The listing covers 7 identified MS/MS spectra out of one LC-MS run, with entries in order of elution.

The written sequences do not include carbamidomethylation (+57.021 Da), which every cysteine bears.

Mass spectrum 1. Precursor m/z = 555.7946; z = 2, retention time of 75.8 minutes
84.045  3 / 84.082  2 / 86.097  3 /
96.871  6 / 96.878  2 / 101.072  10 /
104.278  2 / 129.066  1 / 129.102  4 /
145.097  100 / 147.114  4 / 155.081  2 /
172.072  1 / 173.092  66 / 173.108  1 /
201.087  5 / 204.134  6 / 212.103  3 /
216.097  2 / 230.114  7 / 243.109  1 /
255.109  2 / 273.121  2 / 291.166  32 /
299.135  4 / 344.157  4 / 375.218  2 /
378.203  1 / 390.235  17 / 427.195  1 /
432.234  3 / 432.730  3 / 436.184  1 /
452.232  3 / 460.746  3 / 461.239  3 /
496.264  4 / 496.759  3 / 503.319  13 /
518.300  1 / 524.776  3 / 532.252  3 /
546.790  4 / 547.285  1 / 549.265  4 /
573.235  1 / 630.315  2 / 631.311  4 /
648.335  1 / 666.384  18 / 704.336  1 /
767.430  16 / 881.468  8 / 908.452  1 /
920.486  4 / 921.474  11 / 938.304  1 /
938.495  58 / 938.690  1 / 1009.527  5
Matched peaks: y1 +K = 147.114, y2 +G = 204.134, y3 +S = 291.166, y4 +V = 390.235, y5 +L = 503.319, y6 +Y = 666.384, y7 +T = 767.430, y8 +N = 881.468, y9 +G = 938.495, y10 +A = 1009.527, b2 +TA = 173.092, b3 +G = 230.114, b4 +N = 344.157, y1-H2O = 129.102, y7-H2O++ = 375.218, y8-H2O++ = 432.234, y8-NH3++ = 432.730, y9-H2O = 920.486, y9-NH3 = 921.474, y9-H2O++ = 460.746, y9-NH3++ = 461.239, y10-H2O++ = 496.264, y10-NH3++ = 496.759, b2-H2O = 155.081, b3-H2O = 212.103, b5-H2O = 427.195, a2 = 145.097, p-H2O++ = 546.790, p-NH3++ = 547.285, int(AG-CO) = 101.072, int(AG) = 129.066, int(GN) = 172.072, int(NT) = 216.097, int(AGN) = 243.109, int(GNT-H2O) = 255.109, int(GNT) = 273.121, int(TYL) = 378.203, int(GNTY) = 436.184, K-NH3 immonium = 84.082, L/I immonium = 86.097
Sequence: TAGNTYLVSGK (high)
Matched intensity: 90%
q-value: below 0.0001

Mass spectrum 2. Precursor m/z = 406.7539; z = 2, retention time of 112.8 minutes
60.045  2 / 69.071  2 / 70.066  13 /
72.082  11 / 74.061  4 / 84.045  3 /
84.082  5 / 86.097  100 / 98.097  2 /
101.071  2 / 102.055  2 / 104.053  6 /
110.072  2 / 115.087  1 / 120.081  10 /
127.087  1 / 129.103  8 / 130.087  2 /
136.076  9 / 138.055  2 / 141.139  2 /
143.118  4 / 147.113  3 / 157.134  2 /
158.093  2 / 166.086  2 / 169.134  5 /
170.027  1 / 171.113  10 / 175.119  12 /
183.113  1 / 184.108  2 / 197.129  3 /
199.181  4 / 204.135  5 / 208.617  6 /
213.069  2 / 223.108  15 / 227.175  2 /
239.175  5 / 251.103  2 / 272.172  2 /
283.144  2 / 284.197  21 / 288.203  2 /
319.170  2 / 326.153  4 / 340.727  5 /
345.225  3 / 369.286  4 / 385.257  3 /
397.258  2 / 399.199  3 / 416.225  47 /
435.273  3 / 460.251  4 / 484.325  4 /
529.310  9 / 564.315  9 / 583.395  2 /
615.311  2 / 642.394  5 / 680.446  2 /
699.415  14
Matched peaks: y1 +R = 175.119, y3 +GS = 319.170, y4 +P = 416.225, y4++ = 208.617, y5 +L = 529.310, y6 +L = 642.394, y7 +G = 699.415, b2 +IG = 171.113, b3 +L = 284.197, y1-NH3 = 158.093, y4-NH3 = 399.199, a2 = 143.118, int(LL-CO) = 199.181, int(LL) = 227.175, S immonium = 60.045, P immonium = 70.066, L/I immonium = 86.097
Sequence: IGLLPGSR (high)
Matched intensity: 59%
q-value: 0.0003

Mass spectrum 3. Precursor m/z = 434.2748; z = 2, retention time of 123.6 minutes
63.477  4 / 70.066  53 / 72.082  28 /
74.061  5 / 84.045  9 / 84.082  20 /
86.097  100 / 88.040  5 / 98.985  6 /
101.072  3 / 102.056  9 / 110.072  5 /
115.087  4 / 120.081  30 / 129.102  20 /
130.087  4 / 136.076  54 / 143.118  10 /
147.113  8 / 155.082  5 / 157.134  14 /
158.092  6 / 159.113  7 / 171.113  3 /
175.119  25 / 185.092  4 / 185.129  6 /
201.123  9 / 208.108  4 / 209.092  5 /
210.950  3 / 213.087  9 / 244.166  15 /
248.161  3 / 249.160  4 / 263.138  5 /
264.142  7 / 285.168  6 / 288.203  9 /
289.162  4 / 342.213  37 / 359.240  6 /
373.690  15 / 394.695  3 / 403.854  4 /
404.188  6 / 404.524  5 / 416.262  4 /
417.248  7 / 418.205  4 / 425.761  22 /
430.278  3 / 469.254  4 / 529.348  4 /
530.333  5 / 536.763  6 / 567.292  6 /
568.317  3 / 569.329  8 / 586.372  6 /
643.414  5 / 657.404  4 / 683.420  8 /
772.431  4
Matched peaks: y1 +R = 175.119, y2 +L = 288.203, y3 +Q = 416.262, y4 +I = 529.348, y5 +G = 586.372, y6 +P = 683.420, y6++ = 342.213, b2 +AI = 185.129, y1-NH3 = 158.092, a2 = 157.134, p-NH3++ = 425.761, int(GI-CO) = 143.118, int(PG) = 155.082, int(GI) = 171.113, P immonium = 70.066, Q-NH3 immonium = 84.045, L/I immonium = 86.097, Q immonium = 101.072
Sequence: AIPGIQLR (high)
Matched intensity: 46%
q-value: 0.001

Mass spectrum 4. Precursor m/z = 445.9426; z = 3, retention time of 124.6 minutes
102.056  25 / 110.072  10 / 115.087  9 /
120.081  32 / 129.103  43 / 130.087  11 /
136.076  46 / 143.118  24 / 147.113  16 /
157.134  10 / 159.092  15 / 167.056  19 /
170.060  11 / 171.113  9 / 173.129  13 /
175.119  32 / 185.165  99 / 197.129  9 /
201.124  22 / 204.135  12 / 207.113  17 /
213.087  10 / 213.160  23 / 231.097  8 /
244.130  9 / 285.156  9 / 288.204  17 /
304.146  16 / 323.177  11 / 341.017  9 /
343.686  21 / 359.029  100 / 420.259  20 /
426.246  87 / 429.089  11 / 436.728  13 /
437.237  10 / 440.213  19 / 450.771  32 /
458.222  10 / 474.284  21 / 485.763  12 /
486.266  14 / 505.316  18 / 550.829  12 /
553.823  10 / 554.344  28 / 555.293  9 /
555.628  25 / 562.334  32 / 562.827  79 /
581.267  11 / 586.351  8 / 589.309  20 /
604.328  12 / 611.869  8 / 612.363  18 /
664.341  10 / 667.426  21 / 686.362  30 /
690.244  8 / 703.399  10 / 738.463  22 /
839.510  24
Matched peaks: y1 +R = 175.119, y4 +PPG = 426.246, y5 +K = 554.344, y6 +L = 667.426, y7 +A = 738.463, y8 +T = 839.510, y8++ = 420.259, y10++ +GL = 505.316, y11++ +N = 562.334, y12++ +V = 611.869, b2 +LV = 213.160, y11-NH3++ = 553.823, a2 = 185.165, int(NGL) = 285.156
Sequence: LVNGLTALKPPGR (high)
Matched intensity: 31%
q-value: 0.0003

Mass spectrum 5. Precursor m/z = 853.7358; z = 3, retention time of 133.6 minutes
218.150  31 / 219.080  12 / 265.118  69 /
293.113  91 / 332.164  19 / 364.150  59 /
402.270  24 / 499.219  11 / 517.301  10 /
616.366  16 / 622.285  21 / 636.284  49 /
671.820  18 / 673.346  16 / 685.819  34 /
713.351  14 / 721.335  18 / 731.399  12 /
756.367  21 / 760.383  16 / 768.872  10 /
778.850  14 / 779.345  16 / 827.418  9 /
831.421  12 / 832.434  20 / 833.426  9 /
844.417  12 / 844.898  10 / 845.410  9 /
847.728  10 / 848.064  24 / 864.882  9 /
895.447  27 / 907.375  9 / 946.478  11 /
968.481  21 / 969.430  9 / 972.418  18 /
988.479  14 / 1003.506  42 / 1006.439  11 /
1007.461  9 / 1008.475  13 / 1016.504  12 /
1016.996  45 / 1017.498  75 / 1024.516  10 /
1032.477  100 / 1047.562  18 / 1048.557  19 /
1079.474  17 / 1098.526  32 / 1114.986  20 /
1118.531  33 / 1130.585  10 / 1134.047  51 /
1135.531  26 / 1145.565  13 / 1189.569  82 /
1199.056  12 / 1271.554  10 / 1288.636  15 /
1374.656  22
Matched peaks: y2 +AK = 218.150, y4 +AI = 402.270, y5 +D = 517.301, y6 +V = 616.366, y7 +D = 731.399, y8 +T = 832.434, y9 +N = 946.478, y10 +G = 1003.506, y11 +D = 1118.531, y12 +A = 1189.569, y13 +V = 1288.636, y14++ +H = 713.351, y17++ +HVQ = 895.447, y18++ +W = 988.479, y19++ +G = 1016.996, y20++ +Y = 1098.526, y21++ +A = 1134.047, y21+++ = 756.367, b2 +YE = 293.113, b3 +A = 364.150, b7 = 907.375, b8 +V = 1006.439, b10 +QH = 1271.554, b10++ = 636.284, b11++ +V = 685.819, b12++ +A = 721.335, b13++ +D = 778.850, b17++ = 972.418, b19++ +VD = 1079.474, b20++ +A = 1114.986, y15-NH3++ = 768.872, y19-NH3++ = 1008.475, a2 = 265.118, p-H2O+++ = 847.728, p-NH3+++ = 848.064, b13++ 13C = 779.345, y19++ 13C = 1017.498
Sequence: YEAYGWHVQHVADGNTDVDAIAK (high)
Matched intensity: 70%
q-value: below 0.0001
Further peaks fit a co-eluting peptide: M[Oxidation]AIDEINAAGGVEVDGK [z=2] - b2 = 219.080, b3 = 332.164, y8 = 760.383, y9 = 831.421, y11 = 1016.504

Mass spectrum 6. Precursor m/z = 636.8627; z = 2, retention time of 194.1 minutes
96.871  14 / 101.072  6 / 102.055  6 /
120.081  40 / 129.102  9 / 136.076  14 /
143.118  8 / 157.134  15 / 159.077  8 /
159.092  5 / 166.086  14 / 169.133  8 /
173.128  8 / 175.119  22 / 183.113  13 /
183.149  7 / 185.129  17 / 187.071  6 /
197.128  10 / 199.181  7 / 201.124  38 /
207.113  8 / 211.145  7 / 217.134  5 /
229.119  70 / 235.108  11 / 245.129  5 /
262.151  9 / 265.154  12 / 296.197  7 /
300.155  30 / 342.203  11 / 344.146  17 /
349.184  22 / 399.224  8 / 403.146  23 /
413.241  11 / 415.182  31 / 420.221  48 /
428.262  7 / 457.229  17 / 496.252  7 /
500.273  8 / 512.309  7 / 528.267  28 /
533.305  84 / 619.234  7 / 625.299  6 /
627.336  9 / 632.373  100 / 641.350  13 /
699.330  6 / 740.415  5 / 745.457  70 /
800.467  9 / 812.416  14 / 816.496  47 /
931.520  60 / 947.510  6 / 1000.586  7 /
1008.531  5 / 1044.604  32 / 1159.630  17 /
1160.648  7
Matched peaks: y1 +R = 175.119, y2 +S = 262.151, y3 +S = 349.184, y4 +A = 420.221, y5 +L = 533.305, y6 +V = 632.373, y7 +L = 745.457, y8 +A = 816.496, y9 +D = 931.520, y10 +L = 1044.604, y11 +D = 1159.630, b2 +LD = 229.119, b3 +L = 342.203, b4 +D = 457.229, b5 +A = 528.267, b6 +L = 641.350, b7 +V = 740.415, a2 = 201.124, a5 = 500.273, int(AL-CO) = 157.134, int(AS) = 159.077, int(AL) = 185.129, int(DA) = 187.071, int(LDA) = 300.155, int(DLD) = 344.146, int(DALV) = 399.224, int(LDAL) = 413.241, int(DLDA) = 415.182
Sequence: LDLDALVLASSR (high)
Matched intensity: 71%
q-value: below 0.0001

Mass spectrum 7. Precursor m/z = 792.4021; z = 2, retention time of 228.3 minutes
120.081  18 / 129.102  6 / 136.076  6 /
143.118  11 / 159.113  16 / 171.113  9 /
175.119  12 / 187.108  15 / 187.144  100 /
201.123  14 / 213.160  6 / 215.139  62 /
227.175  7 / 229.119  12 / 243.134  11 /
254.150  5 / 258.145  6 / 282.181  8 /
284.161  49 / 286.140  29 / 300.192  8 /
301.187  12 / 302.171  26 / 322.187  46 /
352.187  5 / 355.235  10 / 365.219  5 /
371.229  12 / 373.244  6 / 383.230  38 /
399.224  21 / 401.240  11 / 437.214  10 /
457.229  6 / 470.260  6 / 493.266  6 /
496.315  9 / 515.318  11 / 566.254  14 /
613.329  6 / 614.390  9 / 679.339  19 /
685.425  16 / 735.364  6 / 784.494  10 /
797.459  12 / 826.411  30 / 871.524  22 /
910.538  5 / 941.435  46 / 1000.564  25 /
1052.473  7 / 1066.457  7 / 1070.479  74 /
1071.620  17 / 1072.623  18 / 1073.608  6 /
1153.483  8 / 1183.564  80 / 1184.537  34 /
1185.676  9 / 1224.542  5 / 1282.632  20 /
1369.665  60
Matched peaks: y1 +R = 175.119, y2 +F = 322.187, y3 +D = 437.214, y4 +E = 566.254, y5 +L = 679.339, y6 +F = 826.411, y7 +D = 941.435, y8 +E = 1070.479, y9 +L = 1183.564, y10 +V = 1282.632, y11 +S = 1369.665, b2 +TL = 215.139, b3 +S = 302.171, b4 +V = 401.240, y8-H2O = 1052.473, b3-H2O = 284.161, b4-H2O = 383.230, b5-H2O = 496.315, a2 = 187.144, a4 = 373.244, int(SV-CO) = 159.113, int(SV) = 187.108, int(LS) = 201.123, int(VL) = 213.160, int(LE) = 243.134, int(LSV-H2O) = 282.181, int(LSV) = 300.192, int(VLED) = 457.229, F immonium = 120.081
Sequence: TLSVLEDFLEDFR (high)
Matched intensity: 68%
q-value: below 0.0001

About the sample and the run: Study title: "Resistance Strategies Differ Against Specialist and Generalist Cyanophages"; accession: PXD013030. Proteins extracted in 2% SDC with sonication, reduced, alkylated and digested twice with trypsin, desalted on C18 tips; label-free reverse-phase nanoLC (180 min gradient) on a Q Exactive Plus, positive mode, top-10 HCD. The sample: organism: Synechococcus; treatment: cyanophage infection. The digesting enzyme was trypsin. Fragment ions were generated by HCD.